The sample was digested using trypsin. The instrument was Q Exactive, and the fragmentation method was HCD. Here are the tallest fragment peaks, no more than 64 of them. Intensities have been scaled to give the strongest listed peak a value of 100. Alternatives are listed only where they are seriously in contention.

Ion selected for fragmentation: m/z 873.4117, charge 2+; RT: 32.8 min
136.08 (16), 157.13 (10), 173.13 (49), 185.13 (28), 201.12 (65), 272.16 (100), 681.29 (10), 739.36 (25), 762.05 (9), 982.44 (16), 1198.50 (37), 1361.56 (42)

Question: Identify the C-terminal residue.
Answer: Arginine, written R.

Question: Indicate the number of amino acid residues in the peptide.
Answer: 15 residues long.

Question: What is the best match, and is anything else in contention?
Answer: TVAIYSEQDTGQMHR(+10.01) - secure

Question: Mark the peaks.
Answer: imm. Y = 136.08 | a2 = 173.13 | y1 = 185.13 | b2 = 201.12 | b3 = 272.16 | y11++ = 681.29 | y6 = 739.36 | y8 = 982.44 | y10 = 1198.50 | y11 = 1361.56

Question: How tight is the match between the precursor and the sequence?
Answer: The deviation from the calculated m/z of 873.4112 is +0.6 ppm.